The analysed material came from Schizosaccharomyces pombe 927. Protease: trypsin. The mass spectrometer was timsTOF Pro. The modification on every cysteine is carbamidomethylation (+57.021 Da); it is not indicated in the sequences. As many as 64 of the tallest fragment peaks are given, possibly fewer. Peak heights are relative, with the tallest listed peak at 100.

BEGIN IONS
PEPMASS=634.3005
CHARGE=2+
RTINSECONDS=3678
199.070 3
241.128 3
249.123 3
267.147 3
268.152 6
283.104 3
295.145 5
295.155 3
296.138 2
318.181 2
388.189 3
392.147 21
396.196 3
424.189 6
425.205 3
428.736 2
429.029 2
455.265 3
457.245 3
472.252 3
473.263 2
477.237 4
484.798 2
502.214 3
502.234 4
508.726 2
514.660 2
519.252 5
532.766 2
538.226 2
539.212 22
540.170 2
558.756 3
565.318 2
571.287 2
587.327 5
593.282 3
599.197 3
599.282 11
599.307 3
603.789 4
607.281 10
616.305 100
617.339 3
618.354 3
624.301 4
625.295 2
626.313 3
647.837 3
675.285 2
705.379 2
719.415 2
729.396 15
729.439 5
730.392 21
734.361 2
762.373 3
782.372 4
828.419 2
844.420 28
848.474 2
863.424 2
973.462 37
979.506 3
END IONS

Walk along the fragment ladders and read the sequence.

For the precursor at m/z 634.3005 in charge state 2+, the neutral mass is 1266.586 Da.

y ladder (C-terminus first), start = water + proton (19.018):
y(n) 519.252: +500.234 = an unassigned stretch
y(n) 616.305: +97.053 = P
y(n) 729.396: +113.091 = L/I
y(n) 844.420: +115.024 = D
y(n) 973.462: +129.042 = E
MH+ exceeds the last y ion by 294.13, corresponding to possibly F + F

The b-ion series, read from the N-terminus, with a start of 1.007 (one proton):
b2 295.145: +294.138 = possibly F + F
b3 424.189: +129.044 = E
b4 539.212: +115.023 = D

From these steps alone: (294.138 Da)EDLP(500.234 Da). Each L may be isoleucine.

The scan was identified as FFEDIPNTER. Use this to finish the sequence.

Gap 294.138 -> FF (294.137)
Gap 500.234 -> NTER (500.234)
The whole peptide comes to 1266.588 Da, against 1266.586 measured.

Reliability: near certain
Assignments: 519.252 is y4+ | 616.305 is y5+ | 729.396 is y6+ | 844.420 is y7+ | 973.462 is y8+ | 295.145 is b2+ | 424.189 is b3+ | 539.212 is b4+ | 388.189 is y3-NH3+ | 502.234 is y4-NH3+ | 599.282 is y5-NH3+ | 267.147 is a2+ | 396.196 is a3+ | 625.295 is parent-H2O++ | 392.147 is int. FED